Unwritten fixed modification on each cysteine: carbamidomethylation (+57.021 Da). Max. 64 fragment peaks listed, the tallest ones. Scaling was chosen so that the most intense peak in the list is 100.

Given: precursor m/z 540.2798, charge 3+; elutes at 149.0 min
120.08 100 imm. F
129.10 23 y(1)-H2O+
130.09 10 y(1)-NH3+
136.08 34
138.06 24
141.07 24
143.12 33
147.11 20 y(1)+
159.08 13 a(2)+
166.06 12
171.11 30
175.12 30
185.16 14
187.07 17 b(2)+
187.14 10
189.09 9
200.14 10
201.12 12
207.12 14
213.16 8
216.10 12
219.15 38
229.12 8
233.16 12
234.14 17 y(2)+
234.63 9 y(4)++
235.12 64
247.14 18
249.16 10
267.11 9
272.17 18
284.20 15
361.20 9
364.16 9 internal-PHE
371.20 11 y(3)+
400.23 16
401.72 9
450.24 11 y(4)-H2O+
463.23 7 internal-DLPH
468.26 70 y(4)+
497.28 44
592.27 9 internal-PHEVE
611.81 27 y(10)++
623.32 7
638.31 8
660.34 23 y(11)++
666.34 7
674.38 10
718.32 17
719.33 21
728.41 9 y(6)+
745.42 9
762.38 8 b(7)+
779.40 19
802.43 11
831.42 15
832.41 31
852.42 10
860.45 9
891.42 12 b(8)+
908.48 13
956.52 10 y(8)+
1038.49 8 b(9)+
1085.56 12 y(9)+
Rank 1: ADLPHEVEFLPHSK
Confidence in the match: near certain, 99%
Modifications: none
Elemental formula: C74H111N19O22
Monoisotopic mass: 1617.8151 Da
Share of listed intensity explained: 37%
Bonds covered: 12 of 13
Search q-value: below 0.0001
Order not shown by the fragments: A1-D2

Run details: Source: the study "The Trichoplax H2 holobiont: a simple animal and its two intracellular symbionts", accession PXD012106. The sample was prepared from Trichoplax sp. H2. Conditions of this sample: material: whole animals. The protease here was trypsin. Data were collected with HCD fragmentation on Q Exactive.